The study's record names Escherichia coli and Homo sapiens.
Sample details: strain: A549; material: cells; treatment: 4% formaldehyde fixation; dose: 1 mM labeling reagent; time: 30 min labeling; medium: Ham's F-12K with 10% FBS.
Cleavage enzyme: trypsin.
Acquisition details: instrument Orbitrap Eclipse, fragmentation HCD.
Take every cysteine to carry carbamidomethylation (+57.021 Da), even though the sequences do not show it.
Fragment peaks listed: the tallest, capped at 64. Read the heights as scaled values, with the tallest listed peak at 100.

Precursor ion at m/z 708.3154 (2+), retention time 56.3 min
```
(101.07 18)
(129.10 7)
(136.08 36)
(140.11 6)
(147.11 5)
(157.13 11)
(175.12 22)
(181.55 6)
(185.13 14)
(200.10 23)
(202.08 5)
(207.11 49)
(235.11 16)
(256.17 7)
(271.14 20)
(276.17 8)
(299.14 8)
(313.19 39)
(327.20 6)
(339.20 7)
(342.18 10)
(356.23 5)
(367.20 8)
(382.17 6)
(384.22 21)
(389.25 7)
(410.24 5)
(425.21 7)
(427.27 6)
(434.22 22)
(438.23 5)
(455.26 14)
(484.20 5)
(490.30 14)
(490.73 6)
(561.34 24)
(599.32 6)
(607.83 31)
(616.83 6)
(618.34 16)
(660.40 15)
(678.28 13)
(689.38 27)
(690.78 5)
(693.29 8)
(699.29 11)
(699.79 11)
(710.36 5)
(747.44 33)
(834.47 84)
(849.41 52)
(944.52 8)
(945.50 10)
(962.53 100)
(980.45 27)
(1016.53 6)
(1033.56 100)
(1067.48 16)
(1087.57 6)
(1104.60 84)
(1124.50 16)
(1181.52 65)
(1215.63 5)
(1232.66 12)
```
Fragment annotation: 136.08 immonium Y, 175.12 y1, 202.08 GGS internal, 207.11 a2, 235.11 b2, 425.21 y6(2+), 434.22 y3, 490.73 y7(2+), 618.34 y4, 689.38 y5, 849.41 y6, 980.45 y7, 1067.48 y8, 1124.50 y9, 1181.52 y10
First choice: AYGGSMCAK(prop)CVR, 0.90
Modifications: propionylation on K9; Molecular formula: C57H94N18O18S3; Calculated monoisotopic mass: 1414.6156 Da; Precursor mass error: +0.5 ppm; Share of listed intensity explained: 30%